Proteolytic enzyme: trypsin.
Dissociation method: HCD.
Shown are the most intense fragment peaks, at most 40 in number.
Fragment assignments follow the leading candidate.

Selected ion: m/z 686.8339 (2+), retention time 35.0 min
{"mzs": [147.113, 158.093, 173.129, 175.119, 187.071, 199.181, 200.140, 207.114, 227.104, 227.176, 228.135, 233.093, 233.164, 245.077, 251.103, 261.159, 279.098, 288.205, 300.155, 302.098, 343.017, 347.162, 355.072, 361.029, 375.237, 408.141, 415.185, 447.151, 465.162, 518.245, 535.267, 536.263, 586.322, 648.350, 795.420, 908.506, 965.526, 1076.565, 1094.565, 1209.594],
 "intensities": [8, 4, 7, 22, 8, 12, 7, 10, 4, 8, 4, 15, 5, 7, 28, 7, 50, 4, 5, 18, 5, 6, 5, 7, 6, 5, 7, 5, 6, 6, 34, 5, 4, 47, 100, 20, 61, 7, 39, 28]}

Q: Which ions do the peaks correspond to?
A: y(1) +R = 175.119, y(2) +L = 288.205, y(3) +S = 375.237, y(4) +C[+57.0215] = 535.267, y(5) +L = 648.350, y(6) +F = 795.420, y(7) +L = 908.506, y(8) +G = 965.526, y(9) +E = 1094.565, y(10) +D = 1209.594, b(2) +YD = 279.098, b(3) +E = 408.141, b(4) +G = 465.162, y(1)-NH3 = 158.093, y(4)-NH3 = 518.245, y(9)-H2O = 1076.565, b(4)-H2O = 447.151, a(2) = 251.103, EG internal = 187.071, LF-CO internal = 233.164, DE internal = 245.077, LF internal = 261.159, EGL internal = 300.155, DEG internal = 302.098, DEGL internal = 415.185

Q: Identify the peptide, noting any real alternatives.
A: YDEGLFLC[+57.0215]SLR, almost certain

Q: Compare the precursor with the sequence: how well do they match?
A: The theoretical m/z is 686.8319, which gives an error of +2.9 ppm.

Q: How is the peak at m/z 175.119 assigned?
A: m/z 175.119 represents y(1), namely the last residue (R), charge 1+.

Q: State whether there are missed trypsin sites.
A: It has none.